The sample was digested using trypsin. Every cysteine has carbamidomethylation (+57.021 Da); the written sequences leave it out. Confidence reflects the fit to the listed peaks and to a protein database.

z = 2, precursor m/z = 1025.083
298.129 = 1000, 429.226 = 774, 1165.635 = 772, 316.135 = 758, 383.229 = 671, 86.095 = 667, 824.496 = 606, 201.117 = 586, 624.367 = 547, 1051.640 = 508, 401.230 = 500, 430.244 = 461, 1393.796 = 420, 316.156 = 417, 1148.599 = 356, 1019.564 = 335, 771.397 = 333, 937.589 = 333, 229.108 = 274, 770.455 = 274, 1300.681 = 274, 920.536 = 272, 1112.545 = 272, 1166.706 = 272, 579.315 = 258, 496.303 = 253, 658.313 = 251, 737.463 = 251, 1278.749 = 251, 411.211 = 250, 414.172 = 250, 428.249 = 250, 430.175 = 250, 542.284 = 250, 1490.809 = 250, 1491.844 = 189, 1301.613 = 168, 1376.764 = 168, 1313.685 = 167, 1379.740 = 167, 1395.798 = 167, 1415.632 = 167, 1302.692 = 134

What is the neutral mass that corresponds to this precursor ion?
It comes to 2048.151 Da, via (m/z − 1.00728) × 2.

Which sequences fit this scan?
  ISDILNDINNISLQLHVK	probable, 90%

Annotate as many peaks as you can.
{"imm L/I": 86.095, "b2+": 201.117, "b3-H2O+": 298.129, "b3+": 316.156, "y3+": 383.229, "b4-H2O+": 411.211, "internal-NISL": 428.249, "b4+": 429.226, "y5+": 624.367, "y6+": 737.463, "b7+": 771.397, "y7+": 824.496, "y8-NH3+": 920.536, "y8+": 937.589, "y9+": 1051.640, "b10+": 1112.545, "y10-NH3+": 1148.599, "y10+": 1165.635, "y11+": 1278.749, "y12-NH3+": 1376.764, "y12+": 1393.796, "y13-NH3+": 1490.809}

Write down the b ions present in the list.
b2, b3, b4, b7 and b10.

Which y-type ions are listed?
y3, y5, y6, y7, y8, y9, y10, y11 and y12.

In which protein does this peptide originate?
Serine hydroxymethyltransferase (glyA, A0A7K1NY42, Helicobacter pylori), residues 381 to 398.